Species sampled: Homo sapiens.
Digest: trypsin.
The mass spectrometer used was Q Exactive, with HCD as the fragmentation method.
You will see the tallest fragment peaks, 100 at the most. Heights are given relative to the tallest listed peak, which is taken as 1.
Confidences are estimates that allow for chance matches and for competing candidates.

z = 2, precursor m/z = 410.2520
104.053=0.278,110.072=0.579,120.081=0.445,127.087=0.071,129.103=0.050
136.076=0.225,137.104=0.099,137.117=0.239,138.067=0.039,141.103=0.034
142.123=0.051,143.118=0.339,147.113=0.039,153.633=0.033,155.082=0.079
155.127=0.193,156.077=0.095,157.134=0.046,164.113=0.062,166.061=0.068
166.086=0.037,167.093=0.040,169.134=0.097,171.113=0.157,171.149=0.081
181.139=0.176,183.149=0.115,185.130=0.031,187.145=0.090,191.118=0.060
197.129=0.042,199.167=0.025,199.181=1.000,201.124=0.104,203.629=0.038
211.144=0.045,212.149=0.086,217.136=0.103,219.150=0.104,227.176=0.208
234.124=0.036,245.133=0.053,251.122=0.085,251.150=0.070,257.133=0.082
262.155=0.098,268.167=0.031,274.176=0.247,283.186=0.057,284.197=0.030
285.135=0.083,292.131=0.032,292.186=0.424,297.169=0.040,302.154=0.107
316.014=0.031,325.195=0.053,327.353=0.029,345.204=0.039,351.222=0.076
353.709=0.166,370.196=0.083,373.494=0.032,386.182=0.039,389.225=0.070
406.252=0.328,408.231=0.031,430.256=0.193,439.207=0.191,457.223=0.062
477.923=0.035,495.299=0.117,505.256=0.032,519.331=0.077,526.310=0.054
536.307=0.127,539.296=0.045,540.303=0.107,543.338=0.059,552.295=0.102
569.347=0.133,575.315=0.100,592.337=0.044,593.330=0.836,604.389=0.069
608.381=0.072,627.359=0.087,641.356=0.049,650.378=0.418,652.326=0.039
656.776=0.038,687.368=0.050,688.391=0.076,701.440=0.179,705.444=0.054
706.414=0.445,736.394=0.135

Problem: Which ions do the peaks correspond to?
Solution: a2+ = 199.181 | y5+ = 593.330 | imm. H = 110.072 | y6+ = 706.414 | imm. F = 120.081 | y2+ = 292.186 | y2-H2O+ = 274.176 | y1-H2O+ = 137.117 | b2+ = 227.176 | y1+ = 155.127 | GPFH internal = 439.207 | y6++ = 353.709 | y4+ = 536.307 | y5++ = 297.169 | LGP internal = 268.167 | b3+ = 284.197

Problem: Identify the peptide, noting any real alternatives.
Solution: ILGPFHK(+8.01) (prob. 95%)